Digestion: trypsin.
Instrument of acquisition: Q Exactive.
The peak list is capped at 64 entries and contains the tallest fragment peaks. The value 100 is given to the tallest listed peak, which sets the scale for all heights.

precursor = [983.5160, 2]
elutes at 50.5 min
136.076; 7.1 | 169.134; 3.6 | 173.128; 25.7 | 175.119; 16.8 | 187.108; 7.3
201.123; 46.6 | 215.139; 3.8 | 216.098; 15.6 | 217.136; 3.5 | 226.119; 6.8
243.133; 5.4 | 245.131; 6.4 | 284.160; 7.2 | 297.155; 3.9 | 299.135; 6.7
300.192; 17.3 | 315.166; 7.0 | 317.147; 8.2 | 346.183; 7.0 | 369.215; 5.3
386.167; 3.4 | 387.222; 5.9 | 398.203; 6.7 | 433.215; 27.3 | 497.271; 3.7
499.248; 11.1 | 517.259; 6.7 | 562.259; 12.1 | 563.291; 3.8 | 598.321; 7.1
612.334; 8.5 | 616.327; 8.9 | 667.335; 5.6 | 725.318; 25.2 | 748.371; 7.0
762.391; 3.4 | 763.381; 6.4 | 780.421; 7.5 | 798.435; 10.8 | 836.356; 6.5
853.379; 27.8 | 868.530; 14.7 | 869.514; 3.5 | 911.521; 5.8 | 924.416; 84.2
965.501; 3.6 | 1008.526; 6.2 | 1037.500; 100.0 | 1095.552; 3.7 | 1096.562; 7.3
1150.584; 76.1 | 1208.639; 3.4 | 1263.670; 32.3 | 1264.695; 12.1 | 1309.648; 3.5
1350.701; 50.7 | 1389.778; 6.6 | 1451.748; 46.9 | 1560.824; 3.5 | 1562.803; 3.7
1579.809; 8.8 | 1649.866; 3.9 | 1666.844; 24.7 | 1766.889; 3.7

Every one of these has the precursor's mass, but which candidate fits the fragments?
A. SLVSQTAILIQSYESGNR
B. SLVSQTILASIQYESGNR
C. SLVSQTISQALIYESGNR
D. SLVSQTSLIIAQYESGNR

Option D.

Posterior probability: 0.99
Peaks accounted for:
136.08 Y immonium
173.13 a2
175.12 y1
187.11 internal-VS
201.12 b2
216.10 internal-SQ
297.16 internal-VSQ-H2O
299.14 internal-SQT-H2O
300.19 b3
315.17 internal-VSQ
317.15 internal-SQT
346.18 y3
369.22 b4-H2O
387.22 b4
433.22 y4
497.27 b5-H2O
562.26 y5
598.32 b6-H2O
616.33 b6
667.34 y12-NH3(2+)
725.32 y6
798.44 b8-H2O
836.36 y7-NH3
853.38 y7
911.52 b9-H2O
924.42 y8
1037.50 y9
1150.58 y10
1263.67 y11
1350.70 y12
1451.75 y13
1579.81 y14
1666.84 y15